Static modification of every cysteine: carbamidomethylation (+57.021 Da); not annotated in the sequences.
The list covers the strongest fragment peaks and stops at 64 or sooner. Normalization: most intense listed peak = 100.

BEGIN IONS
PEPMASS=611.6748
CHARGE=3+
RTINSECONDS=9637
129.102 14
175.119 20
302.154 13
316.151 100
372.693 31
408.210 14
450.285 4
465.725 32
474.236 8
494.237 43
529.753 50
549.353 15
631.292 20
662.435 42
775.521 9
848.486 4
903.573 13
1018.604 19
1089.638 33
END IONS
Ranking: {"HGDALHLADQILVFKR": "secure, 99%"}
Mods: none
Elemental formula: C83H133N25O22
Theoretical neutral mass: 1832.0057 Da
Precursor mass error: -1.7 ppm
Matched intensity: 93%
Backbone bonds with an ion: 11 of 15
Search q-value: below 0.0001
Source protein: Glutamylpolyamine synthetase (spuB, Q88CJ7)
Residues whose order the peaks leave open: G2-L5, F14-K15
Ion assignments: y1 = 175.119; y3 = 450.285; y4 = 549.353; y5 = 662.435; y6 = 775.521; y7 = 903.573; y8 = 1018.604; y9 = 1089.638; y15++ = 848.486; b5 = 494.237; b6 = 631.292; b6++ = 316.151; b7++ = 372.693; b8++ = 408.210; b9++ = 465.725; b10++ = 529.753

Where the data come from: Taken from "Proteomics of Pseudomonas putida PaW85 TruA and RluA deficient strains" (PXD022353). The biological source of the sample is Pseudomonas putida KT2440. Experimental condition: strain: PaW85 (KT2440 isogenic); material: whole cells; genotype: rluA deletion; medium: M9 glucose + casamino acids; time: mid-log phase. Protease for the digest: trypsin. MS/MS acquired on LTQ Orbitrap XL.